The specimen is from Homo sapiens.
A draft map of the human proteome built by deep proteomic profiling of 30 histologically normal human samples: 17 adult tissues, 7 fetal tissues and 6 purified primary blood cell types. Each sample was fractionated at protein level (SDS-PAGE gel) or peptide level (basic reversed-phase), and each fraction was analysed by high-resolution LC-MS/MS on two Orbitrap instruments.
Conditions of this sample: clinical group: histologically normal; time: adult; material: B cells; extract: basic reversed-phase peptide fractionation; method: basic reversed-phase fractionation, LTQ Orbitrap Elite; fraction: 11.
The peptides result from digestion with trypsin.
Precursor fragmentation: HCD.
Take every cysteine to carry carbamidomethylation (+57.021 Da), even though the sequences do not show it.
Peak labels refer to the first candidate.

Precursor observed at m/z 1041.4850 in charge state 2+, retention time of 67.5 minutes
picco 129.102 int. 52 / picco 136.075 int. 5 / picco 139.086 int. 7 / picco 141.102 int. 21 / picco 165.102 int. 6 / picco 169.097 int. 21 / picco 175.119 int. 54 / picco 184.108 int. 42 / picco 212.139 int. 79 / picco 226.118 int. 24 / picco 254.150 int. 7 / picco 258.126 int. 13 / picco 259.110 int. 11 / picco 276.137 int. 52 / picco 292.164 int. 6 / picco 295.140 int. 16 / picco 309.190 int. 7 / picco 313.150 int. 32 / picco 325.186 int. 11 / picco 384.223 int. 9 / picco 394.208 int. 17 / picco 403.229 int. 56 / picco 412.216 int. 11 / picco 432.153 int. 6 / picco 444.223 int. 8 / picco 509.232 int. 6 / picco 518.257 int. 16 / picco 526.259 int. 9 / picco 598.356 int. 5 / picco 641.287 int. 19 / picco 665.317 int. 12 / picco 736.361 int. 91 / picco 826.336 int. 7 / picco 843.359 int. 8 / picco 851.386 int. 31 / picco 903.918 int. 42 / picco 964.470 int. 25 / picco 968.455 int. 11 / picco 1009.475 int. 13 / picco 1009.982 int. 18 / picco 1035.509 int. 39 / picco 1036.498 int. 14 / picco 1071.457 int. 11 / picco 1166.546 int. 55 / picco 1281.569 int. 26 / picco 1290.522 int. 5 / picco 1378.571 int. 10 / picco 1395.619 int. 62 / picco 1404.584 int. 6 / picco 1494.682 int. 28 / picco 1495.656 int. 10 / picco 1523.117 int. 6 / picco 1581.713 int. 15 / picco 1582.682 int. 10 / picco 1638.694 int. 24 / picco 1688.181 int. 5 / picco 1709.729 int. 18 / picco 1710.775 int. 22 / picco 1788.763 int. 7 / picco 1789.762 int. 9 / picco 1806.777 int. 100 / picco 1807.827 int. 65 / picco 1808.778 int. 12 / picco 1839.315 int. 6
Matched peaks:
175.12 → y1
403.23 → y3
518.26 → y4
665.32 → y5
736.36 → y6
851.39 → y7
964.47 → y8
1035.51 → y9
1166.55 → y10
1281.57 → y11
641.29 → y11++
1395.62 → y12
1494.68 → y13
1581.71 → y14
903.92 → y17++
276.14 → b2
444.22 → b4
212.14 → b2-CH4SO
258.13 → b2-H2O
259.11 → b2-NH3
309.19 → b3-CH4SO
141.10 → PA-CO internal
169.10 → PA internal
226.12 → PAG internal
313.15 → PAGS internal
412.22 → PAGSV internal
432.15 → NDMA internal
526.26 → PAGSVN internal
Call: M[+15.9949]KPAGSVNDMALDAFDLDR
How sure: 99%
Formula: C87H140N24O31S2; Monoisotopic mass: 2080.9558 Da; Precursor error: -0.2 ppm; Matched intensity: 60%; Bonds covered: 15 of 18; Source protein: Ena/VASP-like protein (EVL, Q9UI08); Species: Homo sapiens; Measured neutral mass: 2080.955 Da